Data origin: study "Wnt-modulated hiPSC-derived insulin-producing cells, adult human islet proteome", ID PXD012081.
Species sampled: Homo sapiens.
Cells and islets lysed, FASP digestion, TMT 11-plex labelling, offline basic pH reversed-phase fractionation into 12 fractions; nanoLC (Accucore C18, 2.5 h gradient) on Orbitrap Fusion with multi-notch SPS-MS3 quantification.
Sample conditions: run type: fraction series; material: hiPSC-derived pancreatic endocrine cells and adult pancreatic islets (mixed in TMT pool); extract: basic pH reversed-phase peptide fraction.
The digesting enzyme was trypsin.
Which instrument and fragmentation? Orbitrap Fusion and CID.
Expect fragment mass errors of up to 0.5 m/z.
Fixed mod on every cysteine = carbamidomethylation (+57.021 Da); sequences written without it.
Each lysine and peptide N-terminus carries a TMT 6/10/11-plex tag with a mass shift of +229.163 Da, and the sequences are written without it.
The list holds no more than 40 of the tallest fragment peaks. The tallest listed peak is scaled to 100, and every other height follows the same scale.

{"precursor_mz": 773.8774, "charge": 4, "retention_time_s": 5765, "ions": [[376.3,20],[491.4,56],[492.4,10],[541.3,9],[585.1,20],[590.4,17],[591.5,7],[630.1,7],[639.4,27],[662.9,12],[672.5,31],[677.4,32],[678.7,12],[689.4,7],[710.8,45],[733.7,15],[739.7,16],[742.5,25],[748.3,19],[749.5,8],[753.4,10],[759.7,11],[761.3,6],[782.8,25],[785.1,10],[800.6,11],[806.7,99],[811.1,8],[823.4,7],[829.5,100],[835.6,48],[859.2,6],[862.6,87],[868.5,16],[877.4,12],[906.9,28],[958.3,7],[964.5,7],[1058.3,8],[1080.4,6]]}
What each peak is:
m/z 376.3: y(1)+
m/z 491.4: y(2)+
m/z 590.4: y(3)+
m/z 677.4: y(4)+
m/z 748.3: y(5)+
m/z 877.4: y(6)+
m/z 964.5: y(7)+
m/z 800.6: b(6)+
m/z 742.5: b(12)++
m/z 811.1: b(13)++
m/z 541.3: b(13)+++
m/z 958.3: b(15)++
m/z 672.5: b(16)+++
m/z 739.7: b(18)+++
m/z 492.4: y(2)+ M+1
m/z 591.5: y(3)+ M+1
m/z 749.5: y(5)+ M+1
Plausible peptides:
1. GIPVM[Oxidation]GHSEGICHMYVDSEASVDK (95%)
Modified residues: oxidation on M5; Formula: C126[13C]8H212N32[15N]2O43S3; Error: -0.4 ppm; Bonds covered: 12 of 23; From protein: Delta-1-pyrroline-5-carboxylate synthase (ALDH18A1, P54886); Position in protein: 573-596; Taxon: Homo sapiens; Order not shown by the fragments: G1-G6, H7-C12, M14-Y15